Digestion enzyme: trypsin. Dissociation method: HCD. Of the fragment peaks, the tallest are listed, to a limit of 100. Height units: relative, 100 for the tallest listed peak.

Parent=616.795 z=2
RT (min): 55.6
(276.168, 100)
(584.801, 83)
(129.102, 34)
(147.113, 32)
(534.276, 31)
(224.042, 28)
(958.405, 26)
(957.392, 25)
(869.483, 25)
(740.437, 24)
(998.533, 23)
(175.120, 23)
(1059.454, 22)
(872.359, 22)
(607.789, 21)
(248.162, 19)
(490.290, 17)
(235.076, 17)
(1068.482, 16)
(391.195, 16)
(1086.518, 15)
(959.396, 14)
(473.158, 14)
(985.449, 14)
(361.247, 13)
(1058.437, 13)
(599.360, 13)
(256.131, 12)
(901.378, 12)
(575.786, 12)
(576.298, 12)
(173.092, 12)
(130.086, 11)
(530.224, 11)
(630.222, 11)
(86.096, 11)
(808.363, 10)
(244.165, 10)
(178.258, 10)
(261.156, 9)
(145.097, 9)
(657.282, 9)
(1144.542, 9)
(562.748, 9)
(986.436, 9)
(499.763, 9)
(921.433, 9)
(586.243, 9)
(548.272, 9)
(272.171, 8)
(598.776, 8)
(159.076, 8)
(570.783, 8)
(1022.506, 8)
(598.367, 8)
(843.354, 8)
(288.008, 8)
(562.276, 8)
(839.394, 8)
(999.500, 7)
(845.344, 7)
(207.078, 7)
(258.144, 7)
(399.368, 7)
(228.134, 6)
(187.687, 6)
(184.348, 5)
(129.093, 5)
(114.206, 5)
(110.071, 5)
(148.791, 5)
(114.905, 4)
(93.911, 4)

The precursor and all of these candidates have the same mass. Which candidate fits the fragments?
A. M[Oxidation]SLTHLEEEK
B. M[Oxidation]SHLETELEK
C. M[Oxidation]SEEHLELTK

C, that is, M[Oxidation]SEEHLELTK. Matched fragment ions of the b and y series: 4 for A, 4 for B and 12 for C.

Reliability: confident, 99%
Identified fragments:
- y1, 147.113
- y2, 248.162
- y3, 361.247
- y4, 490.290
- y6, 740.437
- y7, 869.483
- y8, 998.533
- y8++, 499.763
- b2, 235.076
- b5, 630.222
- b7, 872.359
- b8, 985.449
- y1-H2O, 129.102
- y1-NH3, 130.086
- y9-H2O++, 534.276
- b8-CH4SO, 921.433
- b9-H2O, 1068.482
- a2, 207.078
- p-CH4SO++, 584.801
- p-H2O++, 607.789
- Imm-L/I, 86.096
- Imm-H, 110.071